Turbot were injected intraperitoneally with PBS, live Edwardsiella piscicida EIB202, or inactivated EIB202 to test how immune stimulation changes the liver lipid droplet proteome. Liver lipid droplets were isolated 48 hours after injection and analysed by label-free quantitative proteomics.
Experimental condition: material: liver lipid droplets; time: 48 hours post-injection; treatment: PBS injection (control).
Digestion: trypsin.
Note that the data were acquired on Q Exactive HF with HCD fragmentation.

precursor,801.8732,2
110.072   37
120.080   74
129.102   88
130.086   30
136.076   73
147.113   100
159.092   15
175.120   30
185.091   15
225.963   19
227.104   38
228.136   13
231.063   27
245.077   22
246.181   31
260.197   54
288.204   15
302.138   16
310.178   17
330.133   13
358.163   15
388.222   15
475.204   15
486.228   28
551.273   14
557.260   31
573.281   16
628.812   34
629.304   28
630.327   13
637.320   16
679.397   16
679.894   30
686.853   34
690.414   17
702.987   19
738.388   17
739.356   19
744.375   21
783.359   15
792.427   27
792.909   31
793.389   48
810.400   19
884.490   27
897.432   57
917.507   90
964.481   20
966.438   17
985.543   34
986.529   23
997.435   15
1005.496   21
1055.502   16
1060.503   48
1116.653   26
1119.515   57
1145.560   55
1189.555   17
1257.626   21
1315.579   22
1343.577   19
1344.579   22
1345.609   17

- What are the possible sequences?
  - DDVQC(cam)TGHETSILK (very strong)

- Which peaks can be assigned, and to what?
  147.113	y(1)
260.197	y(2)
690.414	y(6)
884.490	y(8)
985.543	y(9)
1145.560	y(10)
573.281	y(10)++
637.320	y(11)++
686.853	y(12)++
744.375	y(13)++
231.063	b(2)
330.133	b(3)
1343.577	b(12)
129.102	y(1)-H2O
130.086	y(1)-NH3
628.812	y(11)-NH3++
302.138	a(3)
110.072	imm. H
1344.579	b(12) iso1

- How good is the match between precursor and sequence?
  The calculated m/z is 801.8750, so the error is -2.3 ppm.

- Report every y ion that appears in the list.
  y1, y2, y6, y8, y9, y10, y11, y12 and y13.